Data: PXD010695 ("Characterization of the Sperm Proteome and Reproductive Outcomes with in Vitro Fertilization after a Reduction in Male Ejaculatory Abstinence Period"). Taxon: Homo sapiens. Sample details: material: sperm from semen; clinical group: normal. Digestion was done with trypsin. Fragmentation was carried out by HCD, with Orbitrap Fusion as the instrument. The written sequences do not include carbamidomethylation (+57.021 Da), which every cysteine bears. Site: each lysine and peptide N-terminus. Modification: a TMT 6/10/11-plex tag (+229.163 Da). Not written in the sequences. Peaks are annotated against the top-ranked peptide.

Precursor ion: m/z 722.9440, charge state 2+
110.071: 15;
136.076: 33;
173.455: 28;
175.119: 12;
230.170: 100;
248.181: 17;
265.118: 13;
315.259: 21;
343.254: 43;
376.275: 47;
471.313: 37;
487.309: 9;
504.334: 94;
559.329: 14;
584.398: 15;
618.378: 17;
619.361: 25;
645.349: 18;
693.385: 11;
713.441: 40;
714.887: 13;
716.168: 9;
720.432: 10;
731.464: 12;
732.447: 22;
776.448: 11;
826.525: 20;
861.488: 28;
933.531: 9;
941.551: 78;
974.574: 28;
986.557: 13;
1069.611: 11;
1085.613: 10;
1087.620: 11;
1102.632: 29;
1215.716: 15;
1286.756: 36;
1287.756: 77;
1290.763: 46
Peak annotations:
whole tag 230.170
a1 315.259
b1 343.254
y1 376.275
b2 471.313
y2-17 487.309
y2 504.334
b3 584.398
y3 619.361
b4 713.441
y4 732.447
b5 826.525
y5 861.488
b6 941.551
y6 974.574
b7 1069.611
y7-17 1085.613
y7 1102.632
Leading candidate: LQLEIDQK
Confidence: very strong, 99%
Not ruled out: none found
Modified residues: only the fixed ones; Molecular formula: C59[13C]8H115N13[15N]2O19; Precursor mass error: +2.2 ppm; Share of listed intensity explained: 60%; Bonds covered: 7 of 7; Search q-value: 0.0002; Source protein: Nuclear migration protein nudC (NUDC, Q9Y266); Taxon: Homo sapiens; Measured neutral mass: 1443.873 Da; Order not fixed by the main ion series: none